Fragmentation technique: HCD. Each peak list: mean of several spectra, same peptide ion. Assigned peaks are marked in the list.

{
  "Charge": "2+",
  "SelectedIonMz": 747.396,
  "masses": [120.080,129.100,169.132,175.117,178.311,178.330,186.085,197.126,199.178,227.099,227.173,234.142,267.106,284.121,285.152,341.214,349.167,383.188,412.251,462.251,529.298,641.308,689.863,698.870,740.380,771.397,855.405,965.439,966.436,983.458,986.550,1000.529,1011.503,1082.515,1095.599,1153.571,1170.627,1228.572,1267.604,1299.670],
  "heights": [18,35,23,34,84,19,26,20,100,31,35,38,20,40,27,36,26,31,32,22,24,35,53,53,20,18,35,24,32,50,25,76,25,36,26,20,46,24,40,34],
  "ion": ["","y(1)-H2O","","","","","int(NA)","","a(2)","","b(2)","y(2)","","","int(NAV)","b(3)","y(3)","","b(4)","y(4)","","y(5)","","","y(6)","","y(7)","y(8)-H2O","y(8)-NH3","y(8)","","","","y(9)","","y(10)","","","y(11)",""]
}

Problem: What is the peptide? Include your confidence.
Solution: LINAVQDVY(ox)LDSK (confident)

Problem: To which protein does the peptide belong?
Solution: Fructose-bisphosphate aldolase class 1 (fbaB, P0A991), residues 334 to 346.

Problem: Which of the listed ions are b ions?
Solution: b2, b3 and b4.

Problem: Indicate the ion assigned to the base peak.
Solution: m/z 199.178 is a(2): the first 2 residues (LI), charge 1+, minus CO.